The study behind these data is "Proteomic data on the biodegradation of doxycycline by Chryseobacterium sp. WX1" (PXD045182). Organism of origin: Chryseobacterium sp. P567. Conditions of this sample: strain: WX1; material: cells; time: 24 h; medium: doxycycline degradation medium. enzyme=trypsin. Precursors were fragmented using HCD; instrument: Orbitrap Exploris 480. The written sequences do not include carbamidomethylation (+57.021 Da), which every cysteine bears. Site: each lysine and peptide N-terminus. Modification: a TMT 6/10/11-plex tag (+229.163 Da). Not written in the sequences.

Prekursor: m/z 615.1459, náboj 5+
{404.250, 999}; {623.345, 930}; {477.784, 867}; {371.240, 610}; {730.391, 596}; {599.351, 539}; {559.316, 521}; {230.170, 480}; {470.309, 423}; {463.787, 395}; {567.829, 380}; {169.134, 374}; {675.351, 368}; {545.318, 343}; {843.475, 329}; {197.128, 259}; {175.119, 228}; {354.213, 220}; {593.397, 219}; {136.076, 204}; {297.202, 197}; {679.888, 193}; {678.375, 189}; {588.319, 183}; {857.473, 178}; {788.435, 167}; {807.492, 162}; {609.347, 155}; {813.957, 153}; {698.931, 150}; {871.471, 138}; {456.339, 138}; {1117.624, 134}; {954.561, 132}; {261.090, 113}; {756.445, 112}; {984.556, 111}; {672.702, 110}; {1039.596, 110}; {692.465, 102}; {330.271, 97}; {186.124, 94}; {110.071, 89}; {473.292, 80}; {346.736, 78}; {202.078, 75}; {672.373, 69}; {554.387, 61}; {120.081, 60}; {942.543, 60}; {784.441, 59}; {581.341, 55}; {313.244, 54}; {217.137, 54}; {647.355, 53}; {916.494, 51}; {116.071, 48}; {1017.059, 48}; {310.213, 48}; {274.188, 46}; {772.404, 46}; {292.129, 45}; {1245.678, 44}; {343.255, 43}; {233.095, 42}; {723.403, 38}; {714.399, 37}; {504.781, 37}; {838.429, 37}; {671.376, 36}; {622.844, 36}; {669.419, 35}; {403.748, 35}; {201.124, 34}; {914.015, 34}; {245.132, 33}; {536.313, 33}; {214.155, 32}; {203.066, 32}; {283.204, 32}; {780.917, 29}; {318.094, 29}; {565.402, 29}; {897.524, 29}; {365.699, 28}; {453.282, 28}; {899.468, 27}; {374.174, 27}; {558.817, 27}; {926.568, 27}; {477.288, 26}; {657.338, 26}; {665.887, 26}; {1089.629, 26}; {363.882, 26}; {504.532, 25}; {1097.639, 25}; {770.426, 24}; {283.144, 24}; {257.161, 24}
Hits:
1. ILHVDFYQLSDDKPVIMEVPVR [0.99]
Elemental formula: C136[13C]8H229N31[15N]2O38S; Precursor error: +0.0 ppm; Explained intensity: 81%; Cleavages seen: 21 of 21; Precursor neutral mass: 3070.693 Da
Ion assignments: 110.071 immonium H | 120.081 immonium F | 136.076 immonium Y | 169.134 internal PV-CO | 175.119 y1 | 186.124 y3²⁺ | 197.128 internal PV | 201.124 internal LS | 203.066 internal SD | 217.137 internal IM-CO | 230.170 whole tag | 233.095 internal ME-CO | 245.132 internal IM | 257.161 y2-NH3 | 261.090 internal ME | 274.188 y2 | 292.129 internal YQ | 297.202 b3²⁺ | 310.213 internal PVI | 318.094 internal SDD | 343.255 b1 | 346.736 b4²⁺ | 354.213 y3-NH3 | 365.699 y6²⁺ | 371.240 y3 | 374.174 internal IME | 404.250 b5²⁺ | 453.282 y4-NH3 | 456.339 b2 | 470.309 y4 | 473.292 internal DK | 477.784 b6²⁺ | 554.387 internal KPV | 559.316 b7²⁺ | 565.402 a3 | 581.341 y5-H2O | 588.319 internal DDK | 593.397 b3 | 599.351 y5 | 623.345 b8²⁺ | 671.376 b9-NH3²⁺ | 675.351 internal SDDK | 678.375 b13³⁺ | 679.888 b9²⁺ | 692.465 b4 | 698.931 y10²⁺ | 714.399 b10-H2O²⁺ | 723.403 b10²⁺ | 730.391 y6 | 756.445 y11²⁺ | 772.404 b11-NH3²⁺ | 780.917 b11²⁺ | 807.492 b5 | 813.957 y12²⁺ | 838.429 b12²⁺ | 843.475 y7 | 857.473 y13²⁺ | 914.015 y14²⁺ | 926.568 a6 | 942.543 y8 | 954.561 b6 | 1017.059 b13²⁺ | 1039.596 y9 | 1089.629 a7 | 1117.624 b7 | 1245.678 b8